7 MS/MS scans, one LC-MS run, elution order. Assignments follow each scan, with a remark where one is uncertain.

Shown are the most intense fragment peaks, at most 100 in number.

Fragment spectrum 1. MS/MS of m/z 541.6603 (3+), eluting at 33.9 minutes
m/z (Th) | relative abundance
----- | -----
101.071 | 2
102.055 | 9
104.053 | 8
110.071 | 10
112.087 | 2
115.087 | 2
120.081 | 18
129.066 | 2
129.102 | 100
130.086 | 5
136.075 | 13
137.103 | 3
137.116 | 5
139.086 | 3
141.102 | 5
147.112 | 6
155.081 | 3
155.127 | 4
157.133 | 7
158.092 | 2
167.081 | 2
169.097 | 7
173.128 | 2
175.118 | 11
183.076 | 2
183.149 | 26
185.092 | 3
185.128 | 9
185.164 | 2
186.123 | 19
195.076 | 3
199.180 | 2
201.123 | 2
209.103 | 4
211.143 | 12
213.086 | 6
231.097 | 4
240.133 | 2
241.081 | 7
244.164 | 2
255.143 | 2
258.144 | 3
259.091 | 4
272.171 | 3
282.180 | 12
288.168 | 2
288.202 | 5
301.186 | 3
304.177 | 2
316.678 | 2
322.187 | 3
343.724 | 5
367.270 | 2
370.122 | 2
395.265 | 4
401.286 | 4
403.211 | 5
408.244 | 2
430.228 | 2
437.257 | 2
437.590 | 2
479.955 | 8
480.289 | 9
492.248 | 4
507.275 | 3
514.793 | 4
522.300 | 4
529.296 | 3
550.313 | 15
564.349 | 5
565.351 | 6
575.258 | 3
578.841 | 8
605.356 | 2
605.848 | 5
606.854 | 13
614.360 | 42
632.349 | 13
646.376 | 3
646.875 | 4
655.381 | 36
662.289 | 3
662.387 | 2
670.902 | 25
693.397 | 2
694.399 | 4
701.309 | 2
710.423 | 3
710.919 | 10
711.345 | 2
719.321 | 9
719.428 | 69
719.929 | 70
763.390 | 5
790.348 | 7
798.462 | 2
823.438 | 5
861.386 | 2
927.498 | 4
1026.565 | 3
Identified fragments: y1 = 147.112; y5 2+ = 343.724; y6 2+ = 408.244; y8 2+ = 522.300; y9 2+ = 578.841; y10 2+ = 614.360; y11 2+ = 670.902; y12 2+ = 719.428; y12 3+ = 479.955; b2 = 186.123; y1-H2O = 129.102; y1-NH3 = 130.086; y6-NH3 = 798.462; y7-NH3 = 927.498; y8-NH3 = 1026.565; y10-H2O 2+ = 605.356; y10-NH3 2+ = 605.848; y11-NH3 2+ = 662.387; y12-H2O 2+ = 710.423; y12-NH3 2+ = 710.919; b2-NH3 = 169.097; b6-NH3 2+ = 282.180; int. PLAL = 395.265; E immonium = 102.055; R-NH3 immonium = 112.087; y12 3+ isotope = 480.289; y12 2+ isotope = 719.929
Candidate: GKPLALVEEIRNRK
Assignment confidence: 0.99
Molecular formula: C71H127N23O20
Measured neutral mass: 1621.959 Da

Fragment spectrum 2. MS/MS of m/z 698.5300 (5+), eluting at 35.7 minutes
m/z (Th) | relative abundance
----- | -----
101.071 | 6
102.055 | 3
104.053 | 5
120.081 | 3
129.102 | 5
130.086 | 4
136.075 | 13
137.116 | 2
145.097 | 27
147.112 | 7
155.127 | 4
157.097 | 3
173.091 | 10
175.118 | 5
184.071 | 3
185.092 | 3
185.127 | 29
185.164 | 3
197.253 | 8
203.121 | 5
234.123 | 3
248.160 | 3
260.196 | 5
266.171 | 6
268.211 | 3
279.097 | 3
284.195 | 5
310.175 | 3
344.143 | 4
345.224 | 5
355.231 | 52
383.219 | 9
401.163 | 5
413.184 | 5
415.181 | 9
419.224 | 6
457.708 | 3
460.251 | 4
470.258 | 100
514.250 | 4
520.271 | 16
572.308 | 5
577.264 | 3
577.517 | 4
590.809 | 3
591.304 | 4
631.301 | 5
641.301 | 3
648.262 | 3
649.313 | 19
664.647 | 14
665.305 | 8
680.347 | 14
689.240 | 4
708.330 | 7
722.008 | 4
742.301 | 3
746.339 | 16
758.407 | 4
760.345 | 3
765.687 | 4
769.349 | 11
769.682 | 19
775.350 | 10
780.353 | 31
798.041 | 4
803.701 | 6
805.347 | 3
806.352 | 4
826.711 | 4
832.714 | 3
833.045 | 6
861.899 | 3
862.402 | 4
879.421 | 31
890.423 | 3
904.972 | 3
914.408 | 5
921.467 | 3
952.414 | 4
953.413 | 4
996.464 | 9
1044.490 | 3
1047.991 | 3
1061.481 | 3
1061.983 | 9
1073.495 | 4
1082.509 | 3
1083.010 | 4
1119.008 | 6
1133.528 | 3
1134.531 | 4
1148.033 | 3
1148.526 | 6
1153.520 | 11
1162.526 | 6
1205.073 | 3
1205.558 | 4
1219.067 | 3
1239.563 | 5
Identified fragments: y1 = 147.112; y2 = 248.160; y4 = 419.224; y5 = 520.271; y6 = 649.313; y7 = 780.353; y8 = 879.421; y29 3+ = 1044.490; y30 3+ = 1073.495; b2 = 173.091; b19 2+ = 996.464; b19 3+ = 664.647; b21 2+ = 1082.509; b21 3+ = 722.008; b22 2+ = 1148.033; b22 3+ = 765.687; b23 3+ = 803.701; b24 3+ = 832.714; y1-H2O = 129.102; y1-NH3 = 130.086; y6-H2O = 631.301; y8-NH3 = 862.402; b24-H2O 2+ = 1239.563; a2 = 145.097; Q immonium = 101.071; E immonium = 102.055; M immonium = 104.053; Y immonium = 136.075; b24 3+ isotope = 833.045; b21 2+ isotope = 1083.010; b22 2+ isotope = 1148.526
Candidate: TAPSGSEYRHPGASDRPQPTAMNSIVMETGNTK via the M+1 peak
Assignment confidence: 0.75
Next best: TAPSGSEYRHPGASDRPQPTAMN[Deamidated]SIVMETGNTK - 0.10
Measured neutral mass: 3487.614 Da (M+1 peak)

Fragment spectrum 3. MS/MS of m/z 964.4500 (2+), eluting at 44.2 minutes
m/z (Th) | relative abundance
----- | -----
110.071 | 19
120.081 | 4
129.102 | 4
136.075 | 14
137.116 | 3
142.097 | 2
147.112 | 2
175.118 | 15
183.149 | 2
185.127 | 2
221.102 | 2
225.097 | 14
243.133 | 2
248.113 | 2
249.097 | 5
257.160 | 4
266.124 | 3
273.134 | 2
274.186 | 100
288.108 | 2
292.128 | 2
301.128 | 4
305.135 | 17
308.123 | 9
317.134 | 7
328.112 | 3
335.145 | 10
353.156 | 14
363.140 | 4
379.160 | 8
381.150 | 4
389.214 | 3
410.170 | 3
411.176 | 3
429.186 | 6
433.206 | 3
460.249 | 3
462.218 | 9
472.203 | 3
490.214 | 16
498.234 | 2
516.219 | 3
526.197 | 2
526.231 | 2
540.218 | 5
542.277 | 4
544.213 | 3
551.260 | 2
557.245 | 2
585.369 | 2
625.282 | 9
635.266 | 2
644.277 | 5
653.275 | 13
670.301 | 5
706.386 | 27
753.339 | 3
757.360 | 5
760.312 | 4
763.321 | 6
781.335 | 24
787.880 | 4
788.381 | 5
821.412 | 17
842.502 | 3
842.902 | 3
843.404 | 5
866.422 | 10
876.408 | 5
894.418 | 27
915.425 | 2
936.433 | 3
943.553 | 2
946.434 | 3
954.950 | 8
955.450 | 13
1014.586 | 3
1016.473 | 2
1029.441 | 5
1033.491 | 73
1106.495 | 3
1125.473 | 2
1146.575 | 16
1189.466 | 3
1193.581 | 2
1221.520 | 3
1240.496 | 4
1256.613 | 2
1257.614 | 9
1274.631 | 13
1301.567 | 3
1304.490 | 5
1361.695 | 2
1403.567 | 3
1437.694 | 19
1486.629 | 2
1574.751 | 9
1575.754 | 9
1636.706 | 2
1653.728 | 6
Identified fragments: y1 = 175.118; y2 = 274.186; y3 = 389.214; y4 = 460.249; y6 = 706.386; y7 = 821.412; y8 = 936.433; y9 = 1033.491; y10 = 1146.575; y11 = 1274.631; y12 = 1437.694; y13 = 1574.751; y13 2+ = 787.880; b2 = 225.097; b3 = 353.156; b4 = 490.214; b5 = 653.275; b6 = 781.335; b7 = 894.418; b9 = 1106.495; b10 = 1221.520; b14 = 1653.728; y2-NH3 = 257.160; y9-NH3 = 1016.473; y11-H2O = 1256.613; y11-NH3 = 1257.614; y14-H2O 2+ = 842.902; y14-NH3 2+ = 843.404; b3-H2O = 335.145; b4-H2O = 472.203; b5-H2O = 635.266; b6-H2O = 763.321; b7-H2O = 876.408; b14-NH3 = 1636.706; a4 = 462.218; a5 = 625.282; a6 = 753.339; a7 = 866.422; precursor-H2O 2+ = 954.950; precursor-NH3 2+ = 955.450; int. QH = 266.124; int. HY-CO = 273.134; int. YQ = 292.128; int. HY = 301.128; int. PDD = 328.112; int. QHY = 429.186; int. DFVA = 433.206; int. SQHY = 516.219; int. QHYQ = 557.245; H immonium = 110.071; F immonium = 120.081; Y immonium = 136.075; y13 2+ isotope = 788.381; y13 isotope = 1575.754
Candidate: HSQHYQIPDDFVADVR via the M+1 peak
Assignment confidence: 0.90
Molecular formula: C85H123N25O27
Measured neutral mass: 1926.885 Da (M+1 peak)

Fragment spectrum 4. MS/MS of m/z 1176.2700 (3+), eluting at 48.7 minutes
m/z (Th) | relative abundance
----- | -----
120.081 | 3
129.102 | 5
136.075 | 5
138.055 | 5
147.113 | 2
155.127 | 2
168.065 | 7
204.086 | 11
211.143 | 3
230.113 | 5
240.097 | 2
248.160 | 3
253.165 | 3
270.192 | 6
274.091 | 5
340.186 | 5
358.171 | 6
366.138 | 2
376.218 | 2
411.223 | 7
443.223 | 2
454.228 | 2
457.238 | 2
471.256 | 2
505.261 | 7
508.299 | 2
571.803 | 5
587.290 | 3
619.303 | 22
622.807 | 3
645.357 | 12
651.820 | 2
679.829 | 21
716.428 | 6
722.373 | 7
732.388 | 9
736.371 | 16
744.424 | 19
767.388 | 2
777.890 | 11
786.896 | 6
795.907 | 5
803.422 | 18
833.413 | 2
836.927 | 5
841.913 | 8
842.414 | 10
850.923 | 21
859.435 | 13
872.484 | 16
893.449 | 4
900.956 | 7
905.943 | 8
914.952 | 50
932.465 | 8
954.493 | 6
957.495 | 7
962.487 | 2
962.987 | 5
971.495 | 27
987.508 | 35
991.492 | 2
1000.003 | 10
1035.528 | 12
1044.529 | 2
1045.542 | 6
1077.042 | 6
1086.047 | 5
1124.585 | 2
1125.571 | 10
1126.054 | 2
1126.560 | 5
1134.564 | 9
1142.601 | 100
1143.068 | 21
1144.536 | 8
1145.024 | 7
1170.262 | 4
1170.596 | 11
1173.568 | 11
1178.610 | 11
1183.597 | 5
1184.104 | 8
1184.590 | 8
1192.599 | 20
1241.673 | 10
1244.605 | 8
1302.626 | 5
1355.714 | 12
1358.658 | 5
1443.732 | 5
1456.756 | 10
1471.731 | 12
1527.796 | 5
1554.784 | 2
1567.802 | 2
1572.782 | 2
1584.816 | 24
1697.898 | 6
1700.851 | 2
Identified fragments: y1 = 147.113; y2 = 248.160; y3 = 376.218; y4 = 505.261; y5 = 619.303; y6 = 732.388; y7 = 803.422; y8 = 932.465; y9 = 1045.542; y10 = 1142.601; y10 2+ = 571.803; y11 = 1241.673; y12 = 1355.714; y13 = 1456.756; y14 = 1527.796; y15 = 1584.816; y16 = 1697.898; b2 = 270.192; b4 = 508.299; b5 = 645.357; b6 = 744.424; b7 = 872.484; b8 = 987.508; b9 = 1044.529; b10 = 1173.568; b10 2+ = 587.290; b11 = 1244.605; b11 2+ = 622.807; b13 = 1358.658; b13 2+ = 679.829; b14 = 1471.731; b14 2+ = 736.371; b15 = 1572.782; b15 2+ = 786.896; b16 = 1700.851; b16 2+ = 850.923; b17 2+ = 914.952; b18 2+ = 971.495; b19 2+ = 1000.003; b20 2+ = 1035.528; b21 2+ = 1086.047; b22 2+ = 1143.068; b23 2+ = 1192.599; y1-H2O = 129.102; y10-H2O = 1124.585; y10-NH3 = 1125.571; y15-NH3 = 1567.802; b2-NH3 = 253.165; b15-H2O = 1554.784; b15-H2O 2+ = 777.890; b16-H2O 2+ = 841.913; b16-NH3 2+ = 842.414; b17-H2O 2+ = 905.943; b18-H2O 2+ = 962.487; b18-NH3 2+ = 962.987; b19-NH3 2+ = 991.492; b21-H2O 2+ = 1077.042; b22-NH3 2+ = 1134.564; b23-H2O 2+ = 1183.597; a6 = 716.428; a14 = 1443.732; precursor-NH3 3+ = 1170.262; int. PL = 211.143; int. TQ = 230.113; int. PLE = 340.186; int. TQQ = 358.171; int. PLEA = 411.223; int. ITQQ = 471.256; precursor-NH3 3+ isotope = 1170.596; b23-H2O 2+ isotope = 1184.104
Candidate: LRHTHVQDGEAGGITQQIGATNVPLEAINEQTK via the M+1 peak
Assignment confidence: 0.90
Molecular formula: C149H245N47O52
Measured neutral mass: 3525.788 Da (M+1 peak)

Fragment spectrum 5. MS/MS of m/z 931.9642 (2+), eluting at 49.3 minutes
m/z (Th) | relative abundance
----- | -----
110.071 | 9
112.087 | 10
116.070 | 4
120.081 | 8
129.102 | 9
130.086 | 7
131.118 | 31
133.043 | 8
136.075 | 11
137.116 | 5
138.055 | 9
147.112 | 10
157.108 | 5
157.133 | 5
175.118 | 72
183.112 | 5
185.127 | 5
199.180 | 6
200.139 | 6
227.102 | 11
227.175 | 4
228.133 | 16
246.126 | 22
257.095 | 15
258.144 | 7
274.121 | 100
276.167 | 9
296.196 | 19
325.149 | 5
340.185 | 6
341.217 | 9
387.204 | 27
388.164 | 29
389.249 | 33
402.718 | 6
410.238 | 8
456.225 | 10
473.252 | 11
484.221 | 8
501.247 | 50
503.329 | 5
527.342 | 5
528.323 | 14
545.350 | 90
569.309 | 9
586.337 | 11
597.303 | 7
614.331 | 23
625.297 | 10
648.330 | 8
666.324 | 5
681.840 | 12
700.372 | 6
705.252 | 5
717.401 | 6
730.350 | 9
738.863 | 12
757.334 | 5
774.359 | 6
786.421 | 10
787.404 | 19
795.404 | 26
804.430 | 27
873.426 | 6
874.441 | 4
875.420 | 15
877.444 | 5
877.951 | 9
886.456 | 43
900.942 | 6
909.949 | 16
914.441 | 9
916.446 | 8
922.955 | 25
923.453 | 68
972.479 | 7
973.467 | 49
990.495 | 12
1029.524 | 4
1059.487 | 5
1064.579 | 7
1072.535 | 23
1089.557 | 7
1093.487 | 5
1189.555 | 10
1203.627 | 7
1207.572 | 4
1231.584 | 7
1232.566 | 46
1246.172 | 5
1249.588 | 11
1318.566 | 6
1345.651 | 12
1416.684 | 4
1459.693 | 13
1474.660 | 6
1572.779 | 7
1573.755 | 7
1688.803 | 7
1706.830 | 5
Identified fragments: y1 = 175.118; y2 = 276.167; y3 = 389.249; y4 = 545.350; y6 = 717.401; y7 = 804.430; y9 = 990.495; y10 = 1089.557; y11 = 1249.588; y11 2+ = 625.297; y12 2+ = 681.840; y13 2+ = 738.863; y14 2+ = 795.404; y15 2+ = 875.420; b2 = 274.121; b3 = 387.204; b4 = 501.247; b5 = 614.331; b6 = 774.359; b7 = 873.426; b9 = 1059.487; b12 = 1318.566; b13 = 1474.660; b15 = 1688.803; y1-H2O = 157.108; y4-H2O = 527.342; y4-NH3 = 528.323; y6-NH3 = 700.372; y7-H2O = 786.421; y7-NH3 = 787.404; y8-NH3 = 916.446; y9-H2O = 972.479; y9-NH3 = 973.467; y10-NH3 = 1072.535; y11-H2O = 1231.584; y11-NH3 = 1232.566; y12-NH3 = 1345.651; y13-NH3 = 1459.693; y13-NH3 2+ = 730.350; y14-NH3 = 1572.779; b4-NH3 = 484.221; b5-NH3 = 597.303; b6-NH3 = 757.334; a2 = 246.126; a4 = 473.252; a5 = 586.337; precursor-H2O 2+ = 922.955; precursor-NH3 2+ = 923.453; int. LN-CO = 200.139; int. LN = 228.133; int. LNI = 341.217; int. C[Carbamidomethyl]LN = 388.164; R-NH3 immonium = 112.087; C(cam) immonium = 133.043
Candidate: LC[Carbamidomethyl]LNIC[Carbamidomethyl]VGESGDRLTR
Assignment confidence: 0.99
Molecular formula: C75H131N25O26S2
Measured neutral mass: 1861.914 Da

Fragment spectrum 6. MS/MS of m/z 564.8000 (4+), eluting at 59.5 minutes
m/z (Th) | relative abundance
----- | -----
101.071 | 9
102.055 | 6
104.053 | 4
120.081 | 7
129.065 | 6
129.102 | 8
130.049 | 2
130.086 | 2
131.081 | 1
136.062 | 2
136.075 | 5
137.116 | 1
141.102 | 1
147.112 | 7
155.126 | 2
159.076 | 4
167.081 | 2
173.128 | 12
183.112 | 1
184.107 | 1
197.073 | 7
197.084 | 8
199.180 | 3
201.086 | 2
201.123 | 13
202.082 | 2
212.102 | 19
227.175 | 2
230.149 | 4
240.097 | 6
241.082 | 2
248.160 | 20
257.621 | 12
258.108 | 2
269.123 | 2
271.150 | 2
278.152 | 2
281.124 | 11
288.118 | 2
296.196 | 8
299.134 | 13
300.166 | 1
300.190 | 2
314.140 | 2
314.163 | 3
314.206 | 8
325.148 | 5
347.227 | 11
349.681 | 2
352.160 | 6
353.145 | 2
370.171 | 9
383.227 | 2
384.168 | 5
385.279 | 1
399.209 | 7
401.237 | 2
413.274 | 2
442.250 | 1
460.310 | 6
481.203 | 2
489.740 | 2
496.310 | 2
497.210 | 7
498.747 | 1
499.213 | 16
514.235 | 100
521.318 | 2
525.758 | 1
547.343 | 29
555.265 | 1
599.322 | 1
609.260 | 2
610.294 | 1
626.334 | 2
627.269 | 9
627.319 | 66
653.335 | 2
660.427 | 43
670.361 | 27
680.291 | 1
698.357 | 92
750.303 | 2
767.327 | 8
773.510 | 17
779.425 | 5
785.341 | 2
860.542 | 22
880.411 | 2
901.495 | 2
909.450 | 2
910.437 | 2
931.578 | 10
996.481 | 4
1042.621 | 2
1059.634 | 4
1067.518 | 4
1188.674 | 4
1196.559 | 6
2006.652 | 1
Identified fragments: y1 = 147.112; y2 = 248.160; y3 = 347.227; y4 = 460.310; y5 = 547.343; y6 = 660.427; y7 = 773.510; y8 = 860.542; y9 = 931.578; y10 = 1059.634; y11 = 1188.674; y15 2+ = 779.425; b2 = 271.150; b3 = 399.209; b4 = 514.235; b4 2+ = 257.621; b5 = 627.319; b5 2+ = 314.163; b6 = 698.357; b6 2+ = 349.681; b8 = 909.450; b9 = 996.481; b9 2+ = 498.747; b10 = 1067.518; b11 = 1196.559; y1-H2O = 129.102; y1-NH3 = 130.086; y2-H2O = 230.149; y10-H2O 2+ = 521.318; b4-NH3 = 497.210; b5-NH3 = 610.294; b9-H2O 2+ = 489.740; a5 = 599.322; a6 = 670.361; int. SA-CO = 131.081; int. SA = 159.076; int. SI-CO = 173.128; int. SI-H2O = 183.112; int. PN-CO = 184.107; int. IL-CO = 199.180; int. AE = 201.086; int. SI = 201.123; int. NS = 202.082; int. PN = 212.102; int. IL = 227.175; int. EQ-H2O = 240.097; int. EQ = 258.108; int. PNS-H2O = 281.124; int. SAE = 288.118; int. SIL-H2O = 296.196; int. PNS = 299.134; int. SLV = 300.190; int. SIL = 314.206; int. APNS = 370.171; int. SILS = 401.237; int. LSLV = 413.274; int. PNSAE = 499.213; int. PNSAEQ = 627.269; Q immonium = 101.071; E immonium = 102.055
Candidate: RNQDLAPNSAEQASILSLVTK via the M+1 peak
Assignment confidence: 0.85
Next best: RNQDLAPNSAEQ[Deamidated]ASILSLVTK - 0.05
Molecular formula: C95H163N29O34
Measured neutral mass: 2255.171 Da (M+1 peak)

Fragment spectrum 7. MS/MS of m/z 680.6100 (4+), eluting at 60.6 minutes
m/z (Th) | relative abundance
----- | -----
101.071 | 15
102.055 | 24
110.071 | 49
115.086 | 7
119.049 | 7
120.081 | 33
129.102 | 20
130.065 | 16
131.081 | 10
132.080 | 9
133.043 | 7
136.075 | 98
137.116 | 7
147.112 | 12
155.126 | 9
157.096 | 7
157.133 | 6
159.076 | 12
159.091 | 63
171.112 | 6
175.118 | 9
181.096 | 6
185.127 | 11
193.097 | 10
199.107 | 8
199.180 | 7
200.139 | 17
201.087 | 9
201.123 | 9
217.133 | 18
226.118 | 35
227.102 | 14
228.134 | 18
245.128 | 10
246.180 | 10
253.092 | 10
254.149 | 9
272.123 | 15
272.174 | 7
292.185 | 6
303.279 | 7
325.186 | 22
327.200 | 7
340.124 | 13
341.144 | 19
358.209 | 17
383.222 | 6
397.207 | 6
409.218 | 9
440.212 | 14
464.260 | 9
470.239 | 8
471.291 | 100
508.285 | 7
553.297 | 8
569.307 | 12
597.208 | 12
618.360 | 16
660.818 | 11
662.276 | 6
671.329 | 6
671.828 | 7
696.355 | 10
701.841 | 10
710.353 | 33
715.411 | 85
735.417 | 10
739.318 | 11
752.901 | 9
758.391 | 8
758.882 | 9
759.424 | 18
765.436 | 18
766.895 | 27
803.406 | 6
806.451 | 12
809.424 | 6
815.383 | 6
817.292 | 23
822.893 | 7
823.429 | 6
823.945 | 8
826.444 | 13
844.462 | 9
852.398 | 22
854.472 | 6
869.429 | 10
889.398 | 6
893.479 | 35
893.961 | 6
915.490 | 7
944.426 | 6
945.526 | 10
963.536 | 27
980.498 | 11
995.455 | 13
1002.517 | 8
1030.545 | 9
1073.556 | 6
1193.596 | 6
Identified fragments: y1 = 147.112; y2 = 246.180; y4 = 471.291; y5 = 618.360; y6 = 715.411; y6 2+ = 358.209; y8 = 915.490; y9 = 1002.517; y10 = 1073.556; b2 = 228.134; b3 = 327.200; b4 = 464.260; b6 = 739.318; b7 = 852.398; b8 = 980.498; b11 2+ = 660.818; b12 2+ = 710.353; b13 2+ = 766.895; b14 2+ = 823.429; y1-H2O = 129.102; y7-H2O = 826.444; b12-NH3 2+ = 701.841; b16-NH3 2+ = 893.961; a2 = 200.139; int. PQV = 325.186; int. PEN = 341.144; int. PENV = 440.212; int. PFPQ = 470.239; int. PENVL = 553.297; int. PFPQV = 569.307; Q immonium = 101.071; E immonium = 102.055; H immonium = 110.071; F immonium = 120.081; C(cam) immonium = 133.043
Candidate: NIVHC[Carbamidomethyl]DLKPENVLLASAEPFPQVK via the M+1 peak
Assignment confidence: 0.90
Molecular formula: C122H196N32O36S
Measured neutral mass: 2718.411 Da (M+1 peak)

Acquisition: Taxonomy: Homo sapiens. Sample details: strain: HEK293; material: cells; extract: total proteome; method: SILAC labelling; fraction: 05. The sample was digested using trypsin. Method used for fragmentation: HCD.